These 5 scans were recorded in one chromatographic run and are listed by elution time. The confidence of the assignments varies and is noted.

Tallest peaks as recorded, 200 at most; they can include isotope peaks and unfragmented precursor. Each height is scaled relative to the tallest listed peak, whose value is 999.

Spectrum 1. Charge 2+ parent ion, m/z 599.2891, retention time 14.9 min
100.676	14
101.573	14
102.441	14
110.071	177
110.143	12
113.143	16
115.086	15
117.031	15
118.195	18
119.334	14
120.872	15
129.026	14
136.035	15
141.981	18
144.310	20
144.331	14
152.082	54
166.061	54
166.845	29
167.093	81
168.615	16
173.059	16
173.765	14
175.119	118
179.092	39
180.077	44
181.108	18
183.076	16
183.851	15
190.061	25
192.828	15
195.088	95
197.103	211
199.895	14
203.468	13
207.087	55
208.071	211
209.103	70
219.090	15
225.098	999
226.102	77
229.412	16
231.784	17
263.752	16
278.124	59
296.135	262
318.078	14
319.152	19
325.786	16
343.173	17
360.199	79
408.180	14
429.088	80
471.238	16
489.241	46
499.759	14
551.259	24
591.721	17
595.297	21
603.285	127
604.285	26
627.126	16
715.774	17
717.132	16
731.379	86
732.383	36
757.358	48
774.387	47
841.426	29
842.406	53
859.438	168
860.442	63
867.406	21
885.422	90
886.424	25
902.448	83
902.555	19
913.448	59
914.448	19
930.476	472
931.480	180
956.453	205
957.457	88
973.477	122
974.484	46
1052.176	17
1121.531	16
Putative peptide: SHAQK[Carbamyl]NENAR
Confidence in the match: 0.99
PTMs: carbamylation on K5
Error: -0.8 ppm
From protein: Myosin-9 (MYH9, P35579)
Observed mass: 1196.564 Da
What each peak is: 175.119 is y1+ +R | 360.199 is y3+ +NA | 489.241 is y4+ +E | 603.285 is y5+ +N | 774.387 is y6+ +K[Carbamyl] | 902.448 is y7+ +Q | 973.477 is y8+ +A | 225.098 is b2+ +SH | 296.135 is b3+ +A | 595.297 is b5+ +QK[Carbamyl] | 343.173 is y3-NH3+ | 757.358 is y6-NH3+ | 885.422 is y7-NH3+ | 956.453 is y8-NH3+ | 207.087 is b2-H2O+ | 278.124 is b3-H2O+ | 197.103 is a2+ | 181.108 is int. HA-CO | 209.103 is int. HA | 110.071 is imm(H) | 226.102 is b2+ 13C | 604.285 is y5+ 13C | 886.424 is y7-NH3+ 13C | 957.457 is y8-NH3+ 13C | 974.484 is y8+ 13C

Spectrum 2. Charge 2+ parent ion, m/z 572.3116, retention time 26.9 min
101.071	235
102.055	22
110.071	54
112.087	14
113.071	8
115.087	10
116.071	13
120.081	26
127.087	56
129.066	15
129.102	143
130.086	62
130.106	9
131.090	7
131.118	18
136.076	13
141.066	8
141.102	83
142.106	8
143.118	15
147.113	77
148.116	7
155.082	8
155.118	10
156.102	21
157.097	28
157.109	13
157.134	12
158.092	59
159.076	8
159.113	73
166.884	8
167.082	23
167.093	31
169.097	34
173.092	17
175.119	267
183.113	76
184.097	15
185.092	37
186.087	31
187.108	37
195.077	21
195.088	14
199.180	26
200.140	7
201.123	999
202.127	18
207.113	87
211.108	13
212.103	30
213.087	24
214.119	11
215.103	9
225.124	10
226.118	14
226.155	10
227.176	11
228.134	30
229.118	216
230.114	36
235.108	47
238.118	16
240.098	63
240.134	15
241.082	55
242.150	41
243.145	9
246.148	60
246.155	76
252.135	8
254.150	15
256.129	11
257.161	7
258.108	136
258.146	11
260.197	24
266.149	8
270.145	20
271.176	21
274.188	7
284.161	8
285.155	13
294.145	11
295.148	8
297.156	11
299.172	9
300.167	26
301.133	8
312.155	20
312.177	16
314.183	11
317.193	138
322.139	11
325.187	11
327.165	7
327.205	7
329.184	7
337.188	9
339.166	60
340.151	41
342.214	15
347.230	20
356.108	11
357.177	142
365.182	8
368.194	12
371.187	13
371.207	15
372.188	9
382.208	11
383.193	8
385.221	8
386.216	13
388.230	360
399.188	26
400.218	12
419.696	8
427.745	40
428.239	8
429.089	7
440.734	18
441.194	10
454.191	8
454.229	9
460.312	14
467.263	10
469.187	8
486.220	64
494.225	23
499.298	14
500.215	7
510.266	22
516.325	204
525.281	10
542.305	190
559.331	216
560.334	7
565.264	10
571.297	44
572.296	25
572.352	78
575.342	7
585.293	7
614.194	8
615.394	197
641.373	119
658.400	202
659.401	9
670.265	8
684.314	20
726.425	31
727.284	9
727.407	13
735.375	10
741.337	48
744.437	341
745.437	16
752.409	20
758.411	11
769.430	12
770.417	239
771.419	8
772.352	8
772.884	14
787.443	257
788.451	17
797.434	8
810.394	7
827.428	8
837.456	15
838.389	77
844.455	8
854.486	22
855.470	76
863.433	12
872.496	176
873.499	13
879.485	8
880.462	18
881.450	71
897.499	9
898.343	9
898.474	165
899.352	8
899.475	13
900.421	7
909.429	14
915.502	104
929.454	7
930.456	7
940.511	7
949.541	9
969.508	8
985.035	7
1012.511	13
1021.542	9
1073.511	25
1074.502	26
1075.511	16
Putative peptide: DLQEVK[Carbamyl]AAAR
Confidence in the match: 0.75
Other possibilities: [Carbamyl]-DLQEVKAAAR (0.20)
Too few site-determining ions to place the modification firmly.
From protein: Talin-1 (TLN1, Q9Y490)
Observed mass: 1142.609 Da
What each peak is for the first candidate: 175.119 is y1+ +R | 246.155 is y2+ +A | 317.193 is y3+ +A | 388.230 is y4+ +A | 559.331 is y5+ +K[Carbamyl] | 658.400 is y6+ +V | 787.443 is y7+ +E | 915.502 is y8+ +Q | 229.118 is b2+ +DL | 357.177 is b3+ +Q | 486.220 is b4+ +E | 585.293 is b5+ +V | 827.428 is b7+ +K[Carbamyl]A | 969.508 is b9+ +AA | 157.109 is y1-H2O+ | 158.092 is y1-NH3+ | 300.167 is y3-NH3+ | 371.207 is y4-NH3+ | 542.305 is y5-NH3+ | 641.373 is y6-NH3+ | 769.430 is y7-H2O+ | 770.417 is y7-NH3+ | 385.221 is y7-H2O++ | 211.108 is b2-H2O+ | 339.166 is b3-H2O+ | 340.151 is b3-NH3+ | 810.394 is b7-NH3+ | 440.734 is b8-H2O++ | 201.123 is a2+ | 329.184 is a3+ | 214.119 is int. AAA | 230.114 is int. QE-CO | 240.098 is int. QE-H2O | 242.150 is int. LQ | 243.145 is int. K[Carbamyl]A | 258.108 is int. QE | 271.176 is int. VK[Carbamyl] | 314.183 is int. K[Carbamyl]AA | 342.214 is int. VK[Carbamyl]A | 382.208 is int. EVK[Carbamyl]-H2O | 400.218 is int. EVK[Carbamyl] | 101.071 is imm(Q) | 102.055 is imm(E) | 112.087 is imm(R-NH3) | 202.127 is a2+ 13C | 560.334 is y5+ 13C | 659.401 is y6+ 13C | 771.419 is y7-NH3+ 13C | 788.451 is y7+ 13C

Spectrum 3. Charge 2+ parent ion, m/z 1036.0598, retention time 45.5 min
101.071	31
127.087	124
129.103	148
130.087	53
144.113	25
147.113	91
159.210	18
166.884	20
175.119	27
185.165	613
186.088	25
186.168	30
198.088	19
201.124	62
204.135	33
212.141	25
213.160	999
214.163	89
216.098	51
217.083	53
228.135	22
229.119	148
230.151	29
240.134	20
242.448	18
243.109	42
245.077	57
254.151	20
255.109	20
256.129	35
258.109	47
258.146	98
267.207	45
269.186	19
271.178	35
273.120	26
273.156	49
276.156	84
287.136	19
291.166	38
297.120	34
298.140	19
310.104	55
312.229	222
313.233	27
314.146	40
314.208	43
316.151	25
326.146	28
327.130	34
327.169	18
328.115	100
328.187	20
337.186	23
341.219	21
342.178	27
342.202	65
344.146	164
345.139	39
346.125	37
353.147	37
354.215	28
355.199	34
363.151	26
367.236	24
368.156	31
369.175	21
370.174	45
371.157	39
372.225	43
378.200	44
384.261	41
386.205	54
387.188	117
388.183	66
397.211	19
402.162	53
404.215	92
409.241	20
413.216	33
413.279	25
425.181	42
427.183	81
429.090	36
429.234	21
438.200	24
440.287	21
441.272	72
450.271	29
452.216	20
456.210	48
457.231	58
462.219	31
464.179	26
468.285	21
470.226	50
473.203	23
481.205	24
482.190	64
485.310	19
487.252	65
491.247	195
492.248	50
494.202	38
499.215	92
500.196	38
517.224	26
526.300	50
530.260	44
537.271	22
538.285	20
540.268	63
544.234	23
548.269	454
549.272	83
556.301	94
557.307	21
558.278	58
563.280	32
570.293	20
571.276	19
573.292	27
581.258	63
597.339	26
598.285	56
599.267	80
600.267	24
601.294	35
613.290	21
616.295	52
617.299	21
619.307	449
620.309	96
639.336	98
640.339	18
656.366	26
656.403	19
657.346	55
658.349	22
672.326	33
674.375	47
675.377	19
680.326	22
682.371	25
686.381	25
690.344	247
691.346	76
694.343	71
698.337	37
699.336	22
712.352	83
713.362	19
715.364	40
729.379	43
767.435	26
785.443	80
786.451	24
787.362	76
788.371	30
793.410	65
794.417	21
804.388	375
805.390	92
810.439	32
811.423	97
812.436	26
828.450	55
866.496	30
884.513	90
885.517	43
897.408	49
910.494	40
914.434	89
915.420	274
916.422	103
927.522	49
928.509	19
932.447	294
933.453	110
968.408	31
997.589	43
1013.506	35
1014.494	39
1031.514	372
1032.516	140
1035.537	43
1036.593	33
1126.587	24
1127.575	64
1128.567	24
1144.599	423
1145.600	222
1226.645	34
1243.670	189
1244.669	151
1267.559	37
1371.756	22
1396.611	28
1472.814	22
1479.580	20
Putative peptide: VLVEDTK[Carbamyl]VLVQNAAGSQEK
Confidence in the match: 0.99
PTMs: carbamylation on K7
Error: +4.5 ppm
From protein: Talin-1 (TLN1, Q9Y490)
Observed mass: 2070.105 Da
What each peak is: 147.113 is y1+ +K | 276.156 is y2+ +E | 404.215 is y3+ +Q | 491.247 is y4+ +S | 548.269 is y5+ +G | 619.307 is y6+ +A | 690.344 is y7+ +A | 804.388 is y8+ +N | 932.447 is y9+ +Q | 1031.514 is y10+ +V | 1144.599 is y11+ +L | 1243.670 is y12+ +V | 213.160 is b2+ +VL | 312.229 is b3+ +V | 441.272 is b4+ +E | 556.301 is b5+ +D | 657.346 is b6+ +T | 828.450 is b7+ +K[Carbamyl] | 927.522 is b8+ +V | 129.103 is y1-H2O+ | 130.087 is y1-NH3+ | 258.146 is y2-H2O+ | 386.205 is y3-H2O+ | 387.188 is y3-NH3+ | 530.260 is y5-H2O+ | 601.294 is y6-H2O+ | 672.326 is y7-H2O+ | 787.362 is y8-NH3+ | 914.434 is y9-H2O+ | 915.420 is y9-NH3+ | 1013.506 is y10-H2O+ | 1014.494 is y10-NH3+ | 1126.587 is y11-H2O+ | 1127.575 is y11-NH3+ | 1226.645 is y12-NH3+ | 538.285 is b5-H2O+ | 639.336 is b6-H2O+ | 810.439 is b7-H2O+ | 811.423 is b7-NH3+ | 910.494 is b8-NH3+ | 185.165 is a2+ | 413.279 is a4+ | 186.088 is int. NA | 198.088 is int. SQ-H2O | 201.124 is int. VE-CO | 216.098 is int. SQ | 217.083 is int. DT | 228.135 is int. VQ | 229.119 is int. VE | 243.109 is int. QN | 245.077 is int. ED | 255.109 is int. GSQ-H2O | 258.109 is int. QE | 271.178 is int. K[Carbamyl]V | 273.120 is int. GSQ | 273.156 is int. TK[Carbamyl] | 287.136 is int. AAGS | 314.146 is int. QNA | 327.130 is int. SQE-H2O | 328.115 is int. EDT-H2O | 341.219 is int. LVQ | 342.178 is int. VQN | 342.202 is int. LVE | 344.146 is int. VED | 345.139 is int. SQE | 346.125 is int. EDT | 354.215 is int. TK[Carbamyl]V-H2O | 370.174 is int. DTK[Carbamyl]-H2O | 372.225 is int. TK[Carbamyl]V | 384.261 is int. K[Carbamyl]VL | 388.183 is int. DTK[Carbamyl] | 402.162 is int. GSQE | 413.216 is int. VQNA | 440.287 is int. VLVQ | 457.231 is int. LVED | 485.310 is int. TK[Carbamyl]VL | 487.252 is int. DTK[Carbamyl]V | 517.224 is int. EDTK[Carbamyl] | 101.071 is imm(Q) | 186.168 is a2+ 13C | 214.163 is b2+ 13C | 313.233 is b3+ 13C | 492.248 is y4+ 13C | 549.272 is y5+ 13C | 557.307 is b5+ 13C | 620.309 is y6+ 13C | 640.339 is b6-H2O+ 13C | 658.349 is b6+ 13C | 691.346 is y7+ 13C | 788.371 is y8-NH3+ 13C | 805.390 is y8+ 13C | 916.422 is y9-NH3+ 13C | 933.453 is y9+ 13C | 1032.516 is y10+ 13C | 1145.600 is y11+ 13C | 1244.669 is y12+ 13C

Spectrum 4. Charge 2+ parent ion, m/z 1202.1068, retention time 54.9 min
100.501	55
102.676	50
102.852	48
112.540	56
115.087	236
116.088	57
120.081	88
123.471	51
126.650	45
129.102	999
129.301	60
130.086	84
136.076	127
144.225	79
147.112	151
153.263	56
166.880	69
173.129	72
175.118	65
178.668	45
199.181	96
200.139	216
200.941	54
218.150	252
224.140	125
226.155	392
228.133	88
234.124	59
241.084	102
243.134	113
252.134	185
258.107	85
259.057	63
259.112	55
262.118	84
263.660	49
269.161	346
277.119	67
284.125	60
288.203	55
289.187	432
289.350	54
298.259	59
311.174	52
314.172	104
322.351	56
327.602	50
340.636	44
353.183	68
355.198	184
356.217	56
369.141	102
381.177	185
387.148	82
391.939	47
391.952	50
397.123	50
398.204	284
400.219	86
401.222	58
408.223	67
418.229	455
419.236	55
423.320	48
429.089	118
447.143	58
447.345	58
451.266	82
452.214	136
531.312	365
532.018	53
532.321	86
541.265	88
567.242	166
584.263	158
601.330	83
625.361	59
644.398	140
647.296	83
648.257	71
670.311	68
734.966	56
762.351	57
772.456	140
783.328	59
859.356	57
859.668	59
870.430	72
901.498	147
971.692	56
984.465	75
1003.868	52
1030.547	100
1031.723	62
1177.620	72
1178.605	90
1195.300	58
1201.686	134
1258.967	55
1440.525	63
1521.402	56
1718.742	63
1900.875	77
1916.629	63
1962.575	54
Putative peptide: [Carbamyl]-AKPKEADESLNFEEQILEAAK
Confidence in the match: 0.95
PTMs: carbamylation on the N-terminus
Error: +1.0 ppm
From protein: Talin-1 (TLN1, Q9Y490)
Observed mass: 2402.199 Da
What each peak is: 147.112 is y1+ +K | 218.150 is y2+ +A | 289.187 is y3+ +A | 418.229 is y4+ +E | 531.312 is y5+ +L | 644.398 is y6+ +I | 772.456 is y7+ +Q | 901.498 is y8+ +E | 1030.547 is y9+ +E | 1177.620 is y10+ +F | 129.102 is y1-H2O+ | 130.086 is y1-NH3+ | 200.139 is y2-H2O+ | 400.219 is y4-H2O+ | 451.266 is b4-NH3+ | 314.172 is int. LEA | 355.198 is int. PKE | 356.217 is int. ILE | 369.141 is int. EEQ-H2O | 387.148 is int. EEQ | 541.265 is int. PKEAD | 120.081 is imm(F) | 419.236 is y4+ 13C | 532.321 is y5+ 13C

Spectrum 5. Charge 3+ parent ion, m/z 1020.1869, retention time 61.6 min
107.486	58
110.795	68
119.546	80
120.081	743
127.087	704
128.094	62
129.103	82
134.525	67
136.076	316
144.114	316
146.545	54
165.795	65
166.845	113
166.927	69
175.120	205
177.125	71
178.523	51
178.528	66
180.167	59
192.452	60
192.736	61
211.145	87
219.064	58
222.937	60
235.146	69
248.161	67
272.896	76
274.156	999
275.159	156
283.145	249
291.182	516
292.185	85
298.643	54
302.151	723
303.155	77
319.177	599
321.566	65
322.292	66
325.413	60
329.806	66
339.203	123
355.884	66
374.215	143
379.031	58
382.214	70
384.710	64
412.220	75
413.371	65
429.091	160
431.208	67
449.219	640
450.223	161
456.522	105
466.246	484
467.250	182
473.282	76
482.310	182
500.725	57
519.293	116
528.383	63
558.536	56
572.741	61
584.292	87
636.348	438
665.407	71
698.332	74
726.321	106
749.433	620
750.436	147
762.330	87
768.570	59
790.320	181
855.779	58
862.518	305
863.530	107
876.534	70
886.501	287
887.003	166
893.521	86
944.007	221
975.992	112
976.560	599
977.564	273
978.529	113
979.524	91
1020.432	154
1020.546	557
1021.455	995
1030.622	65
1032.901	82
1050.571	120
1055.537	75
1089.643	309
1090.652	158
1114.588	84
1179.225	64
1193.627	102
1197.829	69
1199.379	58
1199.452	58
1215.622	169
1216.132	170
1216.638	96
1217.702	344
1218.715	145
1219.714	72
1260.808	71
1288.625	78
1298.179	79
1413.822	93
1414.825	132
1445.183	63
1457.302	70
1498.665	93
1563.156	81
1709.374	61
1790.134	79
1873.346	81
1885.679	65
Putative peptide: [Carbamyl]-KFFYSDQNVDSRDPVQLNLLYVQAR
Confidence in the match: 0.90
Other possibilities: K[Carbamyl]FFYSDQNVDSRDPVQLNLLYVQAR (0.10)
Too few site-determining ions to place the modification firmly.
PTMs: carbamylation on the N-terminus
Error: +2.6 ppm
Observed mass: 3057.539 Da
What each peak is for the first candidate: 175.120 is y1+ +R | 374.215 is y3+ +QA | 473.282 is y4+ +V | 636.348 is y5+ +Y | 749.433 is y6+ +L | 862.518 is y7+ +L | 976.560 is y8+ +N | 1089.643 is y9+ +L | 1217.702 is y10+ +Q | 1413.822 is y12+ +PV | 886.501 is y15++ +SRD | 944.007 is y16++ +D | 1050.571 is y18++ +NV | 1114.588 is y19++ +Q | 1215.622 is y21++ +SD | 319.177 is b2+ +[Carbamyl]-KF | 466.246 is b3+ +F | 302.151 is b2-NH3+ | 449.219 is b3-NH3+ | 698.332 is b5-H2O+ | 144.114 is a1+ | 291.182 is a2+ | 120.081 is imm(F) | 136.076 is imm(Y) | 292.185 is a2+ 13C | 303.155 is b2-NH3+ 13C | 450.223 is b3-NH3+ 13C | 467.250 is b3+ 13C | 750.436 is y6+ 13C | 887.003 is y15++ 13C | 977.564 is y8+ 13C | 1090.652 is y9+ 13C | 1216.132 is y21++ 13C | 1216.638 is y21++ 13C2 | 1218.715 is y10+ 13C | 1219.714 is y10+ 13C2 | 1414.825 is y12+ 13C

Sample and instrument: Origin (species): Homo sapiens. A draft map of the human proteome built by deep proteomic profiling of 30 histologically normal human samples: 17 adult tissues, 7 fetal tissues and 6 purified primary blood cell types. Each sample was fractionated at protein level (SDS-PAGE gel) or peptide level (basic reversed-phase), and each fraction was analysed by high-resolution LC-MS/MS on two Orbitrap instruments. Sample conditions: clinical group: histologically normal; time: adult; material: platelets; extract: SDS-PAGE gel protein fractionation; method: gel fractionation, LTQ Orbitrap Velos; fraction: 37. Cleaved with trypsin. Ions fragmented via HCD.